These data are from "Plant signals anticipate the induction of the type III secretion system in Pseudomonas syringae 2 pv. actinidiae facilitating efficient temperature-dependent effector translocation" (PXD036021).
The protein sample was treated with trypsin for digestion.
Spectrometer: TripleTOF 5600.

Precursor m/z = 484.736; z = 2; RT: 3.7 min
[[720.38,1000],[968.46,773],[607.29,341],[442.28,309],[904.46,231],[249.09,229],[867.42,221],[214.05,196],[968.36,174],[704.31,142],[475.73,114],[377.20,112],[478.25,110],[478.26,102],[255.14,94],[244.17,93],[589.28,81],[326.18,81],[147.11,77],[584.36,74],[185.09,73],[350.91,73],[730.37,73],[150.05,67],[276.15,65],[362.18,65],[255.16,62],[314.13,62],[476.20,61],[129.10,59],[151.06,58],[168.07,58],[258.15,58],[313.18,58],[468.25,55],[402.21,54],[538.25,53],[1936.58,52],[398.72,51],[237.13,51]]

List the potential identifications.
* TM[Oxidation]LETTEK - very high

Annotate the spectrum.
y6+ (720.38), p+ (968.46), y5+ (607.29), b2+ (249.09), p-H2O++ (475.73), y3+ (377.20), y4+ (478.25), y5-H2O+ (589.28), y1+ (147.11), b2-CH4SO+ (185.09), y2+ (276.15), b3+ (362.18), y2-H2O+ (258.15)

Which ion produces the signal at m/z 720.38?
The signal at m/z 720.38 is annotated y6+: the last 6 residues (LETTEK), charge 1+.

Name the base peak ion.
m/z 720.38 is identified as y6+, representing the last 6 residues (LETTEK), charge 1+.